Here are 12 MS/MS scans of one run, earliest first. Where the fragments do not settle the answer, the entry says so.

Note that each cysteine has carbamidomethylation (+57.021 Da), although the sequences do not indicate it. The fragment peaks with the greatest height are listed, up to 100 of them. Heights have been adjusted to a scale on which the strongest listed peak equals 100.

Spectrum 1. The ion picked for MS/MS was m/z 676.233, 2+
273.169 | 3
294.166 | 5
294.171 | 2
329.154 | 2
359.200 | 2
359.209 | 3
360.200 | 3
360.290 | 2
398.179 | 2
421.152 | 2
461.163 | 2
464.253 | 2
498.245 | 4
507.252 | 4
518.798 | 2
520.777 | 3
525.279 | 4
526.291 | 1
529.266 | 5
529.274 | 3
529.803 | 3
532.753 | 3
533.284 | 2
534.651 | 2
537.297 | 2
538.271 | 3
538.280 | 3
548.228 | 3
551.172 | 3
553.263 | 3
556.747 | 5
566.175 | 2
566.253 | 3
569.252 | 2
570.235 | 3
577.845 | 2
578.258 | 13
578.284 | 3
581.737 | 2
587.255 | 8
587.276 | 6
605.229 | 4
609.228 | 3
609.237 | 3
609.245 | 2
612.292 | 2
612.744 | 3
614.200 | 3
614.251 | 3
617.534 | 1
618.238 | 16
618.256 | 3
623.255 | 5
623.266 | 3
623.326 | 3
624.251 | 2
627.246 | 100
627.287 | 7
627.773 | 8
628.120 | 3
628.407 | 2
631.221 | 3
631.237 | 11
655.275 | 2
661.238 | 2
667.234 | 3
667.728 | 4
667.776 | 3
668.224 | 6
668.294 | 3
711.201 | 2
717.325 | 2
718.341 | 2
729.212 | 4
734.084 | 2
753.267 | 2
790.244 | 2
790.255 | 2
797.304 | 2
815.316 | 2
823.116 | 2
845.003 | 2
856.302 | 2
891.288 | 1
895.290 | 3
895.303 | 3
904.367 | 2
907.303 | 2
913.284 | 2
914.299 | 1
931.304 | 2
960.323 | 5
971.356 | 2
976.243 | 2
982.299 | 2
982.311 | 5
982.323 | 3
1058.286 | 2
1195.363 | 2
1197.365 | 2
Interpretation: RGDS(ph)QECS(ph)PR, probability 99%
PTMs: phosphorylation on S4 and phosphorylation on S8
Monoisotopic mass: 1350.4425 Da
Bonds covered: 5 of 9
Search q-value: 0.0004
Precursor neutral mass: 1350.451 Da
Peak labels: y6 856.302, y9 1195.363, b3 329.154, b6 753.267, b7 913.284, y3-18 421.152, b4-98 398.179, b6-98 655.275, b7-98 815.316, b7-18 895.290, b8-98 982.311, precursor-98^2+ 627.246, precursor-18^2+ 667.234, precursor-17^2+ 667.728, precursor-17^2+ isotope 668.224

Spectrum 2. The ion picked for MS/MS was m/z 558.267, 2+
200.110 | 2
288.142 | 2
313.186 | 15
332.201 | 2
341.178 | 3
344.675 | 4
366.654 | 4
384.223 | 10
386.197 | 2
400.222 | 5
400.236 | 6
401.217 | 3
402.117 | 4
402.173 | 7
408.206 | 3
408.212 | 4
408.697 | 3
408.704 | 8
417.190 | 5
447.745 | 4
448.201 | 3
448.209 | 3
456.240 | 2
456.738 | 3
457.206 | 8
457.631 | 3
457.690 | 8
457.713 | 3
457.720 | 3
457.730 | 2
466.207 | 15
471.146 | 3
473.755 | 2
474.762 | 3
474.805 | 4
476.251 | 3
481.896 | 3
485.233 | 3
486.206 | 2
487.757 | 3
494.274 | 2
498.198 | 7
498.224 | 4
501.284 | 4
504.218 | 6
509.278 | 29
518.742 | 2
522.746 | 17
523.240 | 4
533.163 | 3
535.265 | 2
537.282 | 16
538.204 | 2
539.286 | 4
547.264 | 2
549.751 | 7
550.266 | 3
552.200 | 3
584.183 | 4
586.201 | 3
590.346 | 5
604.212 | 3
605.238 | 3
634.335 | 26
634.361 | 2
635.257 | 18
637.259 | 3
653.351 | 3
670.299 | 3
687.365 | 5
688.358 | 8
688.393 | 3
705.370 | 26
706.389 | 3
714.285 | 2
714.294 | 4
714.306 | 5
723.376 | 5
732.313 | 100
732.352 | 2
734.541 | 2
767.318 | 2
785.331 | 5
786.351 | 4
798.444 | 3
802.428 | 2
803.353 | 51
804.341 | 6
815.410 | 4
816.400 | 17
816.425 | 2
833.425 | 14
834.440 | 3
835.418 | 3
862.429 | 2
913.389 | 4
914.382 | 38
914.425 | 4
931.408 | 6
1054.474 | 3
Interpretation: ALQAPHS(ph)PSK, probability 65% / ALQAPHSPS(ph)K, probability 35%
Precursor neutral mass: 1114.519 Da
Peak labels for the first candidate: y4 498.198, y5 635.257, y6 732.313, y6^2+ 366.654, y7 803.353, y7^2+ 402.173, y8 931.408, y8^2+ 466.207, y9^2+ 522.746, b3 313.186, b4 384.223, b7 785.331, y4-98 400.222, y5-98 537.282, y6-98 634.335, y6-18 714.294, y7-98 705.370, y8-98 833.425, y8-18 913.389, y8-17 914.382, y8-18^2+ 457.206, y8-17^2+ 457.690, y9-98^2+ 473.755, b7-98 687.365, b7-18 767.318, precursor-98^2+ 509.278, precursor-17^2+ 549.751, PHS(ph) internal 402.117, PHS(ph)PS internal 586.201

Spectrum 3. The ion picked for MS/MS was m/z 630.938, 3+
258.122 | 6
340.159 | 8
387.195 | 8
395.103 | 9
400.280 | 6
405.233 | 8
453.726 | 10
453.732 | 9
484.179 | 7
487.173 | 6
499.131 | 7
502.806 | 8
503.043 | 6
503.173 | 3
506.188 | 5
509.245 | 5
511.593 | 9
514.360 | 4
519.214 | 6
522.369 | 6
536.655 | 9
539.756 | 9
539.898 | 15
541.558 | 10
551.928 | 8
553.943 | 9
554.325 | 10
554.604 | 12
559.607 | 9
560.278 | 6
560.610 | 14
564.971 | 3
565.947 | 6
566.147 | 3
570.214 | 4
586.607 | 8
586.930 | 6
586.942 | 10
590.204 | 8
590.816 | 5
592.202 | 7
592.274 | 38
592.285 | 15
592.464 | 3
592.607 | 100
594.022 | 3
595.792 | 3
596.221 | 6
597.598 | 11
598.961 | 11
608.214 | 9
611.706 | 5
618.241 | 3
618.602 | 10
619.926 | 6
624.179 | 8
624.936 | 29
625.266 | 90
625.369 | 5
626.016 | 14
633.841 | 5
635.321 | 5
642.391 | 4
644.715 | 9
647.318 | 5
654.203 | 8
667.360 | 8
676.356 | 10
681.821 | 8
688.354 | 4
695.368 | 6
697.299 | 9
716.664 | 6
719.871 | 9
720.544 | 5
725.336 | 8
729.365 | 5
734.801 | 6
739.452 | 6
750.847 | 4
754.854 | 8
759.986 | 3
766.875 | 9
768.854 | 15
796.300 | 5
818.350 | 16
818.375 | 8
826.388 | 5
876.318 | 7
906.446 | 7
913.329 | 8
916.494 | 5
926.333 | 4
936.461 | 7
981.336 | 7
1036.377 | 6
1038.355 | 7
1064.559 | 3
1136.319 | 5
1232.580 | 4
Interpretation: QQSSS(ph)SKGDS(ph)PELKPR, probability 70% / QQSS(ph)SSKGDS(ph)PELKPR, probability 10% / QQSSSS(ph)KGDS(ph)PELKPR, probability 10%
Precursor neutral mass: 1889.792 Da
Peak labels for the first candidate: y5 642.391, y6 739.452, y7 906.446, y7^2+ 453.726, y9^2+ 539.756, y11^2+ 647.318, y5-17 625.369, y12-98^2+ 681.821, y13-98^2+ 725.336, y14-98^2+ 768.854, b7-17 796.300, b9-18^2+ 484.179, b13-98^2+ 697.299, precursor-18^3+ 624.936, precursor-17^3+ 625.266

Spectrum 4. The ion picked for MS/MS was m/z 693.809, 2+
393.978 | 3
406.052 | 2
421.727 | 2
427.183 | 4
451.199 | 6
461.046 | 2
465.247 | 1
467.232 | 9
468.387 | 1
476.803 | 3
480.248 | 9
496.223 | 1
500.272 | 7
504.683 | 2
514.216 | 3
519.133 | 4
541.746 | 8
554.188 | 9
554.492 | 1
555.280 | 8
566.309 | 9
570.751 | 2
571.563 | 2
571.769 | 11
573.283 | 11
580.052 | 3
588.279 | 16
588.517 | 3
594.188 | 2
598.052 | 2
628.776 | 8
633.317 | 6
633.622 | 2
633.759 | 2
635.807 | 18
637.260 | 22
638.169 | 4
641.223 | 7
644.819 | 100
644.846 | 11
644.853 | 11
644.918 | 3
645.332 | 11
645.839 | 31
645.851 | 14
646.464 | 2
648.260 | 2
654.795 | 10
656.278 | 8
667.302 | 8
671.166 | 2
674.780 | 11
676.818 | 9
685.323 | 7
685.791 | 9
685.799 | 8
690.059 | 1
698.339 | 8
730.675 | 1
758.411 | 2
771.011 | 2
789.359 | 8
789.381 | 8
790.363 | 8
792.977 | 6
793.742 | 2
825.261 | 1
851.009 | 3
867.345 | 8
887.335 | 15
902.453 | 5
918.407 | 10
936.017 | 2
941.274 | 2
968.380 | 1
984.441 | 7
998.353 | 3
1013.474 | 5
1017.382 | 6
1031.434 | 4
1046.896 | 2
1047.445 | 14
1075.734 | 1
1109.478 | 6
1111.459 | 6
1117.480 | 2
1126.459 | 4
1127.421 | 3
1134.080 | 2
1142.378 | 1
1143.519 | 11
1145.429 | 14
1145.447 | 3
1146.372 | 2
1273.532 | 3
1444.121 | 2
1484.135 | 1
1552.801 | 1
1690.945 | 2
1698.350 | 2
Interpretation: IKEESEDS(ph)LEK, probability 80% / IKEES(ph)EDSLEK, probability 20%
Precursor neutral mass: 1385.603 Da
Peak labels for the first candidate: y7 887.335, y9 1145.429, y10 1273.532, y10^2+ 637.260, b4 500.272, b8 998.353, b9 1111.459, y5-98 573.283, y7-98 789.359, y8-98 918.407, y9-98 1047.445, y9-18 1127.421, y10-98^2+ 588.279, b6-18 698.339, b9-98 1013.474, b10-98^2+ 571.769, precursor-98^2+ 644.819

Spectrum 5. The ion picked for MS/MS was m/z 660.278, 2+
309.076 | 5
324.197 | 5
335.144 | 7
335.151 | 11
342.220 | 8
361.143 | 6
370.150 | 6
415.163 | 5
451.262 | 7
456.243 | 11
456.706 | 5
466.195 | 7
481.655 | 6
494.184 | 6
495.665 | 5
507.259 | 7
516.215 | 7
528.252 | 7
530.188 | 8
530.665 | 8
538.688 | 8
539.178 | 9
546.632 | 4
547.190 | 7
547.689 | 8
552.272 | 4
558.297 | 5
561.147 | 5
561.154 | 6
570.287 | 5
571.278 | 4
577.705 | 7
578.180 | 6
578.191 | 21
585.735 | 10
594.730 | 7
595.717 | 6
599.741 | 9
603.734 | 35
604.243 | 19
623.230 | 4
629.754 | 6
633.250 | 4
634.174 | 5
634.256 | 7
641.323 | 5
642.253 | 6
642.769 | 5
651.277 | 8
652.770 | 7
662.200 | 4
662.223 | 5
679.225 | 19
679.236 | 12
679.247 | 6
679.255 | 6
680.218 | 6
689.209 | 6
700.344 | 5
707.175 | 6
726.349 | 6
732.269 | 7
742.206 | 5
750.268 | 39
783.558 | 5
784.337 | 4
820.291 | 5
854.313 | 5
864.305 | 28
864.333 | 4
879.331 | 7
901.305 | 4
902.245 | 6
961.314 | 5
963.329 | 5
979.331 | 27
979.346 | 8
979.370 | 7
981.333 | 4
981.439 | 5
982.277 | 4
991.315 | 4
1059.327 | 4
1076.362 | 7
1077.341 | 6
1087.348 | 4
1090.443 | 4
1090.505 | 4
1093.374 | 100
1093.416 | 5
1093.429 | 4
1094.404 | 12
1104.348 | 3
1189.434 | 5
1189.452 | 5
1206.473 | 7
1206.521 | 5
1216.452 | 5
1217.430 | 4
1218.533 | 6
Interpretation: IINDNATY(ph)CR, probability 99%
PTMs: phosphorylation on Y8
Monoisotopic mass: 1318.5377 Da
Bonds covered: 8 of 9
Precursor neutral mass: 1318.541 Da
Peak labels: y2 335.151, y3 578.180, y4 679.225, y5 750.268, y6 864.305, y7 979.331, y8 1093.374, y8^2+ 547.190, y9^2+ 603.734, b4 456.243, b5 570.287, b6 641.323, y3-17 561.154, y4-17 662.200, y7-18 961.314, y7-17^2+ 481.655, y9-17 1189.434, y9-18^2+ 594.730, b5-18 552.272, y8^2+ isotope 547.689

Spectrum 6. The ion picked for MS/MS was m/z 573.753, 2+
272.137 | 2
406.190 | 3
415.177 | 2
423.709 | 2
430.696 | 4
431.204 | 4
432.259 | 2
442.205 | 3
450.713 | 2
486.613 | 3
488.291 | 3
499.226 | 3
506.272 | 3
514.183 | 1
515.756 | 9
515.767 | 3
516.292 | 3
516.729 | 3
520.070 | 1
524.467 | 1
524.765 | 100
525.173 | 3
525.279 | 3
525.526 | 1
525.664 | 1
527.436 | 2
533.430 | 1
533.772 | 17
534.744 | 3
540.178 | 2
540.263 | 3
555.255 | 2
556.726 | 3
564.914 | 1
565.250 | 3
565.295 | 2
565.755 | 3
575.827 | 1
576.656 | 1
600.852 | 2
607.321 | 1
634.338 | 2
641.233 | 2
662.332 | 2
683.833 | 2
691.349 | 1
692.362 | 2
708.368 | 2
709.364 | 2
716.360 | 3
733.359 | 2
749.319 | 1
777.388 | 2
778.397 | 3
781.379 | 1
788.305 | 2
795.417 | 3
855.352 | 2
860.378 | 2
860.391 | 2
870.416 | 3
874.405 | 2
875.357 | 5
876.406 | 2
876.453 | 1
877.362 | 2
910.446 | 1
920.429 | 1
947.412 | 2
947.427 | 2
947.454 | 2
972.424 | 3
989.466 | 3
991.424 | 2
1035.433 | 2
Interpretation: DRS(ph)TSGGKMK, probability 85%
PTMs: phosphorylation on S3
Monoisotopic mass: 1145.4900 Da
Bonds covered: 3 of 9
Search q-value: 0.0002
Precursor neutral mass: 1145.491 Da
Peak labels: y6 607.321, y7 708.368, y8 875.357, b2 272.137, b4 540.178, y7-17 691.349, y8-98 777.388, b4-98 442.205, precursor-98^2+ 524.765

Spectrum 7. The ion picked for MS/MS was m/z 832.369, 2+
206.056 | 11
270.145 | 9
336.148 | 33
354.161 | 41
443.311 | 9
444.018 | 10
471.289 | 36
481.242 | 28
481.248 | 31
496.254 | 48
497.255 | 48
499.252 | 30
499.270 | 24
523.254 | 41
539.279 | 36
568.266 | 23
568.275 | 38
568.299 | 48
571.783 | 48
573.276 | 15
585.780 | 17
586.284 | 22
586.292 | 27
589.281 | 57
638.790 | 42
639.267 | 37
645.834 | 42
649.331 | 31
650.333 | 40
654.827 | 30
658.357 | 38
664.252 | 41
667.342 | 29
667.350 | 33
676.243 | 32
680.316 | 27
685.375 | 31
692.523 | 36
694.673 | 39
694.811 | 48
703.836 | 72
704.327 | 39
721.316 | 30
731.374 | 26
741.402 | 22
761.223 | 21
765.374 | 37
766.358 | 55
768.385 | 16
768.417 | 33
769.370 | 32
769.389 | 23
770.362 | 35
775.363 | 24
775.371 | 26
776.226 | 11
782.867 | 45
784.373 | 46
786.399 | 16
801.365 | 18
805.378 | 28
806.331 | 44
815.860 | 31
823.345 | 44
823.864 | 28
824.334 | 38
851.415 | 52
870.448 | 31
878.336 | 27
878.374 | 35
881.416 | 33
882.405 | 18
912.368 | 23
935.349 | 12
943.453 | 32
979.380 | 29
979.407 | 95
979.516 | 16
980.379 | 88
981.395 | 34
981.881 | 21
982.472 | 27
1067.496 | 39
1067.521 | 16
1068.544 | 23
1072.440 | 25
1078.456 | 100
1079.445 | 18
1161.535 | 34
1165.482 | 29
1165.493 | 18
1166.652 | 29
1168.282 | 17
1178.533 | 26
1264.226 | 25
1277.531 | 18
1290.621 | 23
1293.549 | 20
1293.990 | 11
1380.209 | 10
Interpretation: EQLQSVTT(ph)NSGYTR, probability 55% / EQLQSVTTNS(ph)GYTR, probability 35% / EQLQSVT(ph)TNSGYTR, probability 5%
Precursor neutral mass: 1662.723 Da
Peak labels for the first candidate: y4 496.254, y7 878.336, y8 979.380, y9 1078.456, y10 1165.493, y11 1293.549, b4 499.252, b5 586.284, b7 786.399, y8-98 881.416, y10-98 1067.521, y12-98^2+ 654.827, y12-18^2+ 694.811, b3-17 354.161, b4-18 481.242, b5-18 568.275, b6-18 667.342, b7-18 768.385, b7-17 769.370, precursor-17^2+ 823.864

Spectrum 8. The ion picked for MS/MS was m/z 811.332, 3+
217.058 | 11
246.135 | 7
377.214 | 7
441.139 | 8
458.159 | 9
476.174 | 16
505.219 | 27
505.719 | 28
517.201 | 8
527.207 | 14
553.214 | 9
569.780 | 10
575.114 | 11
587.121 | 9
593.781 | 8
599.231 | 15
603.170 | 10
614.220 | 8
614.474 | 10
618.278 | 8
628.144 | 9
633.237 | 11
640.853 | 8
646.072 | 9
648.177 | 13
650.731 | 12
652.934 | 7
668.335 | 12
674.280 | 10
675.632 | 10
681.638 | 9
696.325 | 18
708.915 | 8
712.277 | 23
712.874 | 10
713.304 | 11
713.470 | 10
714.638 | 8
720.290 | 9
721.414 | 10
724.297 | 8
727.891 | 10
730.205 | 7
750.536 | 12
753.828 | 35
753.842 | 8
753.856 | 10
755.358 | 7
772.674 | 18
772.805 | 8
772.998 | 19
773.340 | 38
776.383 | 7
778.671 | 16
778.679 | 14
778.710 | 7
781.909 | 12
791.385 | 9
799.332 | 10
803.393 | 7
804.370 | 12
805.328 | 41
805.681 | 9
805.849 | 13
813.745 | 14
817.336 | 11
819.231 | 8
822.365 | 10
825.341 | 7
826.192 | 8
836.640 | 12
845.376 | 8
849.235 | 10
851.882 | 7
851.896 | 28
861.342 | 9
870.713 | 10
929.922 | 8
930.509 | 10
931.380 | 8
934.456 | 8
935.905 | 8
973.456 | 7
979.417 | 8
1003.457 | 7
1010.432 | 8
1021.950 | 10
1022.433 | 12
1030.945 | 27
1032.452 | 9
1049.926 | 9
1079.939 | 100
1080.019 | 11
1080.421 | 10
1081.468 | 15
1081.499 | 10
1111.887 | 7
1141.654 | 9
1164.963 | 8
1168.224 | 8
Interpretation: SWDSSS(ph)PVDRPEPEAAS(ph)PTTR, probability 80% / SWDSS(ph)SPVDRPEPEAAS(ph)PTTR, probability 15%
Precursor neutral mass: 2430.974 Da
Peak labels for the first candidate: y3 377.214, y9^2+ 505.219, y11^2+ 618.278, y12^2+ 696.325, y13^2+ 753.828, y15^2+ 851.896, y18^2+ 1022.433, y19^2+ 1079.939, y19^3+ 720.290, b4 476.174, b6 730.205, b10^2+ 599.231, b12^2+ 712.277, b14^2+ 825.341, y17-98^2+ 929.922, y19-98^2+ 1030.945, b4-18 458.159, b18-98^2+ 979.417, precursor-98^3+ 778.671, precursor-18^3+ 805.328, y9^2+ isotope 505.719

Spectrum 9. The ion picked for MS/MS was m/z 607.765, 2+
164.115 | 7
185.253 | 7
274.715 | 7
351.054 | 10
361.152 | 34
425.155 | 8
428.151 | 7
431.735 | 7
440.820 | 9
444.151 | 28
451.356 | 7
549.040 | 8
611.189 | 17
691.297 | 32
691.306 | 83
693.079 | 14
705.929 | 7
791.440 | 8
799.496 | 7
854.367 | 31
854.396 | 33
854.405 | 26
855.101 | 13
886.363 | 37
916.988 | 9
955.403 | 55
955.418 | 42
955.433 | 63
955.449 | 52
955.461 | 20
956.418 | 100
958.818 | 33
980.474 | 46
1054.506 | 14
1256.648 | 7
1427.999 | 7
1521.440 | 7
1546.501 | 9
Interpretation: CVTYTSLY(ph)K, probability 95%
PTMs: phosphorylation on Y8
Monoisotopic mass: 1213.5090 Da
Bonds covered: 3 of 8
Precursor neutral mass: 1213.515 Da
Peak labels: y5 691.306, y6 854.367, y7 955.418, b3 361.152, SLY(ph) internal 444.151

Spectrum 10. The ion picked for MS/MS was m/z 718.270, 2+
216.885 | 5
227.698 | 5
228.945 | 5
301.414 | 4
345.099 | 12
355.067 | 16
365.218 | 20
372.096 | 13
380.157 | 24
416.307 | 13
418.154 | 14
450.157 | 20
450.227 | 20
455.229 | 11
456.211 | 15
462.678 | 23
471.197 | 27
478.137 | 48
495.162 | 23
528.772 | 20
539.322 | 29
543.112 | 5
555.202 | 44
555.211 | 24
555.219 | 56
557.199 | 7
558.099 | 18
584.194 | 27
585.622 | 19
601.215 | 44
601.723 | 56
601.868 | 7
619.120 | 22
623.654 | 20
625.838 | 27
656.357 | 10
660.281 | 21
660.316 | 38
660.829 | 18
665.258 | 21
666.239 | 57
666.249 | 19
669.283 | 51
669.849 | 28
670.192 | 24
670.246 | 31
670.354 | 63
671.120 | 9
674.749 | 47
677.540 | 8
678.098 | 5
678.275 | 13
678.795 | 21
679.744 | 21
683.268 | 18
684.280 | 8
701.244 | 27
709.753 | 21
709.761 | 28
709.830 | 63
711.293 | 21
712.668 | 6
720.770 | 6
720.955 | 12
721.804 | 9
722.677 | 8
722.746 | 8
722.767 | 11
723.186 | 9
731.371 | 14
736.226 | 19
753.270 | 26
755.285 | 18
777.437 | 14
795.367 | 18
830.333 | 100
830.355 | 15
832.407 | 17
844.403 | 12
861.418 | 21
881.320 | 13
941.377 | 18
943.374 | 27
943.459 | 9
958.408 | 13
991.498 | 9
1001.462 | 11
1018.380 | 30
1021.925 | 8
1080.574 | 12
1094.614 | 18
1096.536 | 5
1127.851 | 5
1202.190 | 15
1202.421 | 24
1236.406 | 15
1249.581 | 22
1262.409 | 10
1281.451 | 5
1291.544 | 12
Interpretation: SFY(ph)QFQHY(ph)R, probability 99%
PTMs: phosphorylation on Y3 and phosphorylation on Y8
Monoisotopic mass: 1434.5159 Da
Bonds covered: 7 of 8
Precursor neutral mass: 1434.525 Da
Peak labels: y2 418.154, y3 555.211, y4 683.268, y5 830.333, y7^2+ 601.215, y8^2+ 674.749, b3 478.137, b5 753.270, b6 881.320, b7 1018.380, y4-18 665.258, y4-17 666.239, y6-17 941.377, precursor-98^2+ 669.283, precursor-17^2+ 709.753

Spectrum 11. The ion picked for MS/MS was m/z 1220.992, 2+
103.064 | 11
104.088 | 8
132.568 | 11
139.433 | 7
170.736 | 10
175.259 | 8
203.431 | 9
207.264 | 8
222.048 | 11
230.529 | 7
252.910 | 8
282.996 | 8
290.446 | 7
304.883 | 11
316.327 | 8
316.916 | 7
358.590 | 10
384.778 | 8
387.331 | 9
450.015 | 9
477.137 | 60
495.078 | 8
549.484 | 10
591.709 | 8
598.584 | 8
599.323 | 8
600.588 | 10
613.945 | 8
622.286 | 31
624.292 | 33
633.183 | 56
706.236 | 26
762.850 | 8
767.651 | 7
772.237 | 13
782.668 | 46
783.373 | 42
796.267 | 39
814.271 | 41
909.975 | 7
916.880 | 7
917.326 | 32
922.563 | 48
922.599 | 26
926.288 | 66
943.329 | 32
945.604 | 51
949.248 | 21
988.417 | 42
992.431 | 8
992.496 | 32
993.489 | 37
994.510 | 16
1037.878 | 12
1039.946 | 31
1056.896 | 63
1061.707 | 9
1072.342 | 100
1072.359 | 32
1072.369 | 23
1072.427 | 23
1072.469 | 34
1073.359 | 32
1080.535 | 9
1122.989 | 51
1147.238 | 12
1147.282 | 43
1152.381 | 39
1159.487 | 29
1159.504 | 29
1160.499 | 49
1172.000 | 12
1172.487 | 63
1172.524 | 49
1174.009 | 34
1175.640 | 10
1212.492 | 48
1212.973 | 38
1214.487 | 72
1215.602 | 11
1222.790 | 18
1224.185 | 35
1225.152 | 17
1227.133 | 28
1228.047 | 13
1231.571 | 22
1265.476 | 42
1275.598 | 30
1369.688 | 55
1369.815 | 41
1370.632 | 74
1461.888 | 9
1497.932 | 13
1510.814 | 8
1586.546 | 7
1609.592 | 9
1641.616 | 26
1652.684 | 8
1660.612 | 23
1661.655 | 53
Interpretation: CSDNSSYEEPLSPIS(ph)ASSSTSR, probability 45% / CSDNSSYEEPLS(ph)PISASSSTSR, probability 20% / CSDNSSYEEPLSPISASSSTS(ph)R, probability 5% / CSDNSSYEEPLSPISASSS(ph)TSR, probability 5%
Precursor neutral mass: 2439.969 Da
Peak labels for the first candidate: y6 624.292, y10 1072.469, y11 1159.504, y19^2+ 1039.946, b4 477.137, b7 814.271, b9 1072.359, b6-18 633.183, b7-18 796.267, b8-17 926.288, b10-17 1152.381, b11-17 1265.476, precursor-98^2+ 1172.000, precursor-17^2+ 1212.492

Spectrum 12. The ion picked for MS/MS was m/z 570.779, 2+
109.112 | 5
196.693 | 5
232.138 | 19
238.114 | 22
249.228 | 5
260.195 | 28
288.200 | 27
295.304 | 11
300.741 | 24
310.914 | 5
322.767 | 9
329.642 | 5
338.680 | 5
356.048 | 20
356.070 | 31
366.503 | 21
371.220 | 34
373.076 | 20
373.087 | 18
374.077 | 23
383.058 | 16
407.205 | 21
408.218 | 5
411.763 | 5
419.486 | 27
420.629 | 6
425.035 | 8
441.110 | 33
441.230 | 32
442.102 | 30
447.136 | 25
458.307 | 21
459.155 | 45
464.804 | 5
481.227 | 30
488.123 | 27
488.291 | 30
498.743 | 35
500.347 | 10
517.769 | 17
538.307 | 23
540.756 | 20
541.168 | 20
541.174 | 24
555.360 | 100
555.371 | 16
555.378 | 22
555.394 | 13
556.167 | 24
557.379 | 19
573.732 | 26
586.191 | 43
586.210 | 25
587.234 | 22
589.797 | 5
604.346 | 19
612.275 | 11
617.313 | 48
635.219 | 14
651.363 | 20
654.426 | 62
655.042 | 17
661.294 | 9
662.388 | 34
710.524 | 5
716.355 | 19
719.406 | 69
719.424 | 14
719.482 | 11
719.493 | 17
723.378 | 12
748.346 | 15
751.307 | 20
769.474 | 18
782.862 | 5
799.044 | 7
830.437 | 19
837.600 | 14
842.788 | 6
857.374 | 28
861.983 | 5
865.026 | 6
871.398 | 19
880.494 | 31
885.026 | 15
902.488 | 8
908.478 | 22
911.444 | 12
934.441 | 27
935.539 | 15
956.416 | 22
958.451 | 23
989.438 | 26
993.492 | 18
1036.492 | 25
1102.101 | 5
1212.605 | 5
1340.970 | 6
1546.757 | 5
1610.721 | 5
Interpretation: Y(ph)ENVPLIGR, probability 90%
PTMs: phosphorylation on Y1
Monoisotopic mass: 1139.5376 Da
Bonds covered: 5 of 8
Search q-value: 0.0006
Precursor neutral mass: 1139.543 Da
Peak labels: y2 232.138, y4 458.307, y5 555.360, y6 654.426, b2 373.076, b4 586.191, y8-17 880.494

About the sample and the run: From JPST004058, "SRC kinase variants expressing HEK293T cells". Organism: Homo sapiens. Experimental condition: strain: HEK293T; material: cell lysate; extract: TiO2 phosphopeptide enrichment. Cleaved with trypsin.